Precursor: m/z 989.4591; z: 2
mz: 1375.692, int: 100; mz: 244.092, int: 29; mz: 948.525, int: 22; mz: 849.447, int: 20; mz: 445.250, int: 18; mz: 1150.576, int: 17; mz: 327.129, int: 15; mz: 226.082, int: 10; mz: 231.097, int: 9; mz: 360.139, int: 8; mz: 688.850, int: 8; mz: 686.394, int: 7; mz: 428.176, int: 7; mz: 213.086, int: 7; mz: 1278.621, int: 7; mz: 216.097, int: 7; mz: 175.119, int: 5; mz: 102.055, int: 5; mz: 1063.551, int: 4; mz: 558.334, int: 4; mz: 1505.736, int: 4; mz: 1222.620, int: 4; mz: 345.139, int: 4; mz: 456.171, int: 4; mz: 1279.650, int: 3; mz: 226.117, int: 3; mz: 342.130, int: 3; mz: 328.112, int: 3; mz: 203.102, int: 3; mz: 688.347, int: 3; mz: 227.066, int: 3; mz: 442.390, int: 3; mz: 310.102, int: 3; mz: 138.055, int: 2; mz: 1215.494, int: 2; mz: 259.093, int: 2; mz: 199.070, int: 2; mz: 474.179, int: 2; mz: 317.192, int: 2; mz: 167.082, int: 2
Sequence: NETEEPGASDVYQIGAAAR
Estimated probability: 0.99
Close rivals: none
Modified residues: none | Calculated mass: 1976.9076 Da | Precursor mass error: -2.0 ppm | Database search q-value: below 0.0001 | Protein: Lon protease (lon, A0AA87NS96)
Interpreted peaks:
mz: 1375.692, int: 100 "y14"; mz: 244.092, int: 29 "b2"; mz: 948.525, int: 22 "y9"; mz: 849.447, int: 20 "y8"; mz: 445.250, int: 18 "y5"; mz: 1150.576, int: 17 "y11"; mz: 327.129, int: 15 "b3-H2O"; mz: 226.082, int: 10 "b2-H2O"; mz: 231.097, int: 9 "int. ET"; mz: 360.139, int: 8 "int. ETE"; mz: 688.850, int: 8 "?"; mz: 686.394, int: 7 "y7"; mz: 428.176, int: 7 "int. PGASD"; mz: 213.086, int: 7 "int. ET-H2O"; mz: 1278.621, int: 7 "?"; mz: 216.097, int: 7 "a2"; mz: 175.119, int: 5 "y1"; mz: 102.055, int: 5 "Imm-E"; mz: 1063.551, int: 4 "y10"; mz: 558.334, int: 4 "y6"; mz: 1505.736, int: 4 "?"; mz: 1222.620, int: 4 "?"; mz: 345.139, int: 4 "b3"; mz: 456.171, int: 4 "b4-H2O"; mz: 1279.650, int: 3 "?"; mz: 226.117, int: 3 "int. PGA"; mz: 342.130, int: 3 "int. ETE-H2O"; mz: 328.112, int: 3 "b3-NH3"; mz: 203.102, int: 3 "int. ET-CO"; mz: 688.347, int: 3 "y14 2+"; mz: 227.066, int: 3 "b2-NH3"; mz: 442.390, int: 3 "?"; mz: 310.102, int: 3 "?"; mz: 138.055, int: 2 "?"; mz: 1215.494, int: 2 "?"; mz: 259.093, int: 2 "int. EE"; mz: 199.070, int: 2 "?"; mz: 474.179, int: 2 "b4"; mz: 317.192, int: 2 "y3"; mz: 167.082, int: 2 "?"

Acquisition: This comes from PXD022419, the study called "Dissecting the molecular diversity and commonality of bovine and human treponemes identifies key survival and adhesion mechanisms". Sample details: material: cell pellet. Digestion enzyme: trypsin. Source instrument: Q Exactive.